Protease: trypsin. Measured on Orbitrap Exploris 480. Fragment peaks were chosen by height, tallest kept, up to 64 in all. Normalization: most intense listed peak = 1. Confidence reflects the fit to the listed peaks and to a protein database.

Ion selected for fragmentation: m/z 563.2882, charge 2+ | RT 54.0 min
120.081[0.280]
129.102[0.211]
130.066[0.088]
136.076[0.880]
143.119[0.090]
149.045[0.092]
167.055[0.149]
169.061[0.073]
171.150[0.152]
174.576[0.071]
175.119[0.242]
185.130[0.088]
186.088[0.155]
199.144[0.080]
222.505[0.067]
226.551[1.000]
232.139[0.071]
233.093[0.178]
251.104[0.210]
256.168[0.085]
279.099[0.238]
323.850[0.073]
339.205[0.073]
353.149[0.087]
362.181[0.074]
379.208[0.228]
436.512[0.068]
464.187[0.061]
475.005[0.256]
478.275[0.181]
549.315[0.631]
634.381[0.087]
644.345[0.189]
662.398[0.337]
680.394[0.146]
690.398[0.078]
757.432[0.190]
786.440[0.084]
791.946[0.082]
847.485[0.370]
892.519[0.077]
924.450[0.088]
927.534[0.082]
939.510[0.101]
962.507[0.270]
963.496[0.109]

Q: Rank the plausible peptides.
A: YDGQIAVFGR
How sure: secure

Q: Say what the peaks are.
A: 136.08 -> imm(Y), 549.32 -> y5, 847.49 -> y8, 662.40 -> y6, 120.08 -> imm(F), 962.51 -> y9, 175.12 -> y1, 279.10 -> b2, 379.21 -> y3, 251.10 -> a2, 478.28 -> y4, 186.09 -> int GQ, 185.13 -> int IA, 362.18 -> y3-NH3, 232.14 -> y2